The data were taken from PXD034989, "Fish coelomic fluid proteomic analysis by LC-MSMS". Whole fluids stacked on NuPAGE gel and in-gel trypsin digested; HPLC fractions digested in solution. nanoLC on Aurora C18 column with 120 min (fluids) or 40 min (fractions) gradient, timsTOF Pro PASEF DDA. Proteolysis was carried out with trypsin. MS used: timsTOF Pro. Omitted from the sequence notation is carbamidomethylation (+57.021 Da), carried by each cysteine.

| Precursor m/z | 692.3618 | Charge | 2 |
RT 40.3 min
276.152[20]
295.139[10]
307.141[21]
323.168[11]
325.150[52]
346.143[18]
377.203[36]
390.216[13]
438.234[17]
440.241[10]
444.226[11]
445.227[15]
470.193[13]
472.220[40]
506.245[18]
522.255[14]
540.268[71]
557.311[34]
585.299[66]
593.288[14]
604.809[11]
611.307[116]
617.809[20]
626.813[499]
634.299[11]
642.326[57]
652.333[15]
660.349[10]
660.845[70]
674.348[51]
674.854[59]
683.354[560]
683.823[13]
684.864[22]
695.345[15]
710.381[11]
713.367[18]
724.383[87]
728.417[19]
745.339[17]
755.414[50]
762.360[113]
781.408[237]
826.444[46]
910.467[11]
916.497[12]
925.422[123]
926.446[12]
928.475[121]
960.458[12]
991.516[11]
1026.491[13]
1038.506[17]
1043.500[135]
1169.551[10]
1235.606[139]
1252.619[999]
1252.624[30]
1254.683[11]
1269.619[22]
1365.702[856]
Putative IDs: {"IM[+15.9949]KDVGLAYTEK": 0.99}
Mods: oxidation on M2 | Elemental formula: C61H102N14O20S | Mass error: -1.8 ppm | Cleavages seen: 6 of 11 | From protein: Vitellogenin (I3WTR0) | Residues the ladder does not order: I1-V5, E11-K12
Peak assignments: precursor-H2O²⁺ = 683.354; y11-H2O²⁺ = 626.813; y7 = 781.408; y5 = 611.307; y6 = 724.383; y4 = 540.268; b5-H2O = 585.299; b6-H2O = 642.326; b7-H2O = 755.414; b8-H2O = 826.444; y3 = 377.203; y11-H2O = 1252.624; y2 = 276.152; y4-H2O = 522.255; y5-H2O = 593.288; b6 = 660.349